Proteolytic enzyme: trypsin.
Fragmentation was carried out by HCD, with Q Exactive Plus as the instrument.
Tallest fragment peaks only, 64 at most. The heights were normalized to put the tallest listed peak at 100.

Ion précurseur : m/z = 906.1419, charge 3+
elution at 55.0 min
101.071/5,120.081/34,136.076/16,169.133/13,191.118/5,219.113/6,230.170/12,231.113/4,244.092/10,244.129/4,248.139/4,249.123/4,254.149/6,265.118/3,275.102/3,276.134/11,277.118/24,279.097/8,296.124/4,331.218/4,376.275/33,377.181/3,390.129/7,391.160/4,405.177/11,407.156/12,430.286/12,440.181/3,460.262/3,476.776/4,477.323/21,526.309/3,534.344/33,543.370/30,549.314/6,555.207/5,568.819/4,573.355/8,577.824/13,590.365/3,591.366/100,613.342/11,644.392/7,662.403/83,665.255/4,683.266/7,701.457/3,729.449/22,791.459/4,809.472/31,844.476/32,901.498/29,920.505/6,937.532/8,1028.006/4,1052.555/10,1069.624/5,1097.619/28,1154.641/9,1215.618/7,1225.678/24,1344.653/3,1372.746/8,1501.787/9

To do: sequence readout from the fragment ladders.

The precursor ion (m/z 906.1419, charge 3+) has a neutral mass of 2715.404 Da.

y series, read from the C-terminus, starting from water plus a proton (19.018):
y1 376.275: +357.257 = K(+229.16)
y2 477.323: +101.048 = T
y3 534.344: +57.021 = G
y4 591.366: +57.022 = G
y5 662.403: +71.037 = A
y6 809.472: +147.069 = F
y7 937.532: +128.060 = Q
y8 1052.555: +115.023 = D
y9 1215.618: +163.063 = Y
y10 1344.653: +129.035 = E
Interval from the last y ion to the full peptide (MH+): 1371.76 = an unread stretch

b-ion ladder, read starting at the N-terminus, from a single proton (1.007):
b1 331.218: +330.211 = T with the terminal +229.16
b2 430.286: +99.068 = V
b3 543.370: +113.084 = L/I
b4 729.449: +186.079 = W
b5 844.476: +115.027 = a gap consistent with D
b6 901.498: +57.022 = G
b8 1097.619: +196.121 = possibly P + V
b9 1154.641: +57.022 = G
b10 1225.678: +71.037 = A
b11 1372.746: +147.068 = F
b12 1501.787: +129.041 = E

Sequence with mass gaps: [TMT6plex]-TVLW[115.027]G[196.121]GAFEYDQFAGGTK[TMT6plex]. Read L as L or I.

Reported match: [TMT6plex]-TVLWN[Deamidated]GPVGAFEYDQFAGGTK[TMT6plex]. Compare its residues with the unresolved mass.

- N[Deamidated]: calculated 115.027, observed 115.027
- PV: calculated 196.121, observed 196.121
Whole peptide: calculated 2715.395 Da, measured 2715.404.

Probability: 99%
Interpreted peaks:
m/z 591.366: y_4
m/z 662.403: y_5
m/z 120.081: Imm-F
m/z 376.275: y_1
m/z 534.344: y_3
m/z 844.476: b_5
m/z 809.472: y_6
m/z 543.370: b_3
m/z 901.498: b_6
m/z 1097.619: b_8
m/z 277.118: int. FE
m/z 1225.678: b_10
m/z 729.449: b_4
m/z 477.323: y_2
m/z 136.076: Imm-Y
m/z 430.286: b_2
m/z 407.156: int. YDQ
m/z 230.170: whole tag
m/z 405.177: int. GAFE
m/z 276.134: int. QF
m/z 1052.555: y_8
m/z 244.092: int. DQ
m/z 1501.787: b_12
m/z 1154.641: b_9
m/z 279.097: int. YD
m/z 1372.746: b_11
m/z 573.355: y_4-H2O
m/z 937.532: y_7
m/z 644.392: y_5-H2O
m/z 1215.618: y_9
m/z 920.505: y_7-NH3
m/z 254.149: int. GPV
m/z 219.113: int. AF
m/z 555.207: int. FEYD
m/z 101.071: Imm-Q
m/z 1069.624: a_8
m/z 191.118: int. AF-CO
m/z 391.160: int. DQF
m/z 331.218: b_1
m/z 248.139: int. QF-CO
m/z 249.123: int. FE-CO
m/z 791.459: y_6-H2O
m/z 1344.653: y_10
m/z 440.181: int. FEY
m/z 701.457: a_4
m/z 460.262: y_7-H2O²⁺